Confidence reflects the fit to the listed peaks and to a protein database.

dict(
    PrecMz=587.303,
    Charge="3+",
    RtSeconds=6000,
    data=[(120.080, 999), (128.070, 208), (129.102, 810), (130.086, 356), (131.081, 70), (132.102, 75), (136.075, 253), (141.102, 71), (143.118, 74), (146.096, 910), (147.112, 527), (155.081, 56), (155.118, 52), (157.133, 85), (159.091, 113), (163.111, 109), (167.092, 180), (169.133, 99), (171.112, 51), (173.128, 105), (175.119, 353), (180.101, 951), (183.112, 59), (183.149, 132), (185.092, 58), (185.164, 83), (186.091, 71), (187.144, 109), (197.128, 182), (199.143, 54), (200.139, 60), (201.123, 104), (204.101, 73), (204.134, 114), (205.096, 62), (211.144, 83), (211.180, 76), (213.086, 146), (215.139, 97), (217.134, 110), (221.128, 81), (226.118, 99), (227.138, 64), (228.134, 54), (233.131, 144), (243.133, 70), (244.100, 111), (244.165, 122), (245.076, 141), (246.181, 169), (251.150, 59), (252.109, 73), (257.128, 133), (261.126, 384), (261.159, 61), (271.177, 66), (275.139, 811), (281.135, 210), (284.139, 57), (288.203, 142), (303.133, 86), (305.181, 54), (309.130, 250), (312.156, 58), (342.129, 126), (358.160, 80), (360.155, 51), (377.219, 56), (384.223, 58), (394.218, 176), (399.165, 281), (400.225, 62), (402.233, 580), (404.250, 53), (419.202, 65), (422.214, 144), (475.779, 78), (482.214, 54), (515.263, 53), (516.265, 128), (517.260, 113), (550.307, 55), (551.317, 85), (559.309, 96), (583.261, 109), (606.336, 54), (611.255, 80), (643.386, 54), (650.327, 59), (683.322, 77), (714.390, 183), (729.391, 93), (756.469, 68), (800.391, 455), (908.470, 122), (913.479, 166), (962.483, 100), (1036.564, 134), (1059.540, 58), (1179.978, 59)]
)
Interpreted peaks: 120.080 is imm F, 275.139 is a2, 129.102 is y1-H2O, 147.112 is y1, 130.086 is y1-NH3, 399.165 is b4-H2O, 309.130 is internal GGGH, 128.070 is a1, 246.181 is y2, 1036.564 is y9, 908.470 is y8, 583.261 is a6, 729.391 is y14++, 303.133 is b2, 551.317 is y5, 611.255 is b6, 358.160 is internal DEL, 252.109 is internal GGH, 404.250 is y4, 360.155 is b3
Sequences that fit:
  [+26.0157]-EFGGGHIKDELFGTVK (85%)
Modifications: an acetaldehyde adduct on the N-terminus; Bonds covered: 9 of 15; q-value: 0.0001; Protein match: Twinfilin-2 (TWF2, Q6IBS0); Protein positions: 111-126; Measured neutral mass: 1758.887 Da

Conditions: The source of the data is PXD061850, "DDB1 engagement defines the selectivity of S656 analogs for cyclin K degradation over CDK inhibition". The sample was taken from Homo sapiens. Recorded for this sample: strain: OCI-AML5; material: cells. The protease used was trypsin. Acquisition details: instrument Q Exactive HF, fragmentation HCD.